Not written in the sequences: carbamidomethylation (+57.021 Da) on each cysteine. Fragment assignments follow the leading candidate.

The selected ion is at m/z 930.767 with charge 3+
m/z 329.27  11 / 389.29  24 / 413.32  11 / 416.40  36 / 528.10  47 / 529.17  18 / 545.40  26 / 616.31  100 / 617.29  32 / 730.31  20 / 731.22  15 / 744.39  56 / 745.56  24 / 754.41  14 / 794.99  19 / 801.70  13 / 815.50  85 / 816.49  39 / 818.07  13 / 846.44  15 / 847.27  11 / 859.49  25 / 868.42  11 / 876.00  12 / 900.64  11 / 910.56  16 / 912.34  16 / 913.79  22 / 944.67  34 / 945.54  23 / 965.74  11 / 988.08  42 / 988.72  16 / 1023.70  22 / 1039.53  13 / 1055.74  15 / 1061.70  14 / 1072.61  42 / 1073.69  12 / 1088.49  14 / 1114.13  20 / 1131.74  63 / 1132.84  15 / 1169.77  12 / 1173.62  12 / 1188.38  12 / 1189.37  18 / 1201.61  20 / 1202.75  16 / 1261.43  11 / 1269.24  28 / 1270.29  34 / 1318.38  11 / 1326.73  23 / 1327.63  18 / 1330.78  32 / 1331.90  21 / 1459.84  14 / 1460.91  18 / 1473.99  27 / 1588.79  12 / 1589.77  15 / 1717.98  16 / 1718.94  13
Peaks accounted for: 416.40 y3 +LQR, 545.40 y4 +E, 616.31 y5 +A, 744.39 y6 +K, 815.50 y7 +A, 944.67 y8 +E, 1072.61 y9 +Q, 1201.61 y10 +E, 1459.84 y12 +EE, 876.00 y14^2+ +QY, 1131.74 y18^2+, 1189.37 y19^2+ +D, 1269.24 y20^2+ +C, 1326.73 y21^2+ +D, 413.32 b3 +HDC, 528.10 b4 +D, 754.41 b6 +LL, 910.56 b7 +R, 1039.53 b8 +E, 1588.79 b12, 794.99 b12^2+, 859.49 b13^2+ +E, 988.08 b15^2+ +QE, 1023.70 b16^2+ +A, 1114.13 b18-H2O^2+, 730.31 b11^2+ or y12^2+, 1330.78 y11 or b10, 529.17 b4 isotope, 617.29 y5 isotope, 745.56 y6 isotope, 816.49 y7 isotope, 945.54 y8 isotope, 1073.69 y9 isotope, 1202.75 y10 isotope
Rank 1: HDCDLLREQYEEEQEAKAELQR at M+1
ID confidence: probable
Not ruled out: nothing close
Matched intensity: 68%
Precursor neutral mass: 2789.279 Da (M+1 peak)
Order taken from the database: Q9-Y10, L20-R22

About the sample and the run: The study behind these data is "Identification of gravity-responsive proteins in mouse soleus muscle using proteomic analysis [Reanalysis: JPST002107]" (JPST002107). Organism: Mus musculus. Digestion was done with trypsin. Fragmentation was carried out by CID, with LTQ Orbitrap Elite as the instrument. Low-resolution MS/MS; allow 0.5 m/z on fragment masses.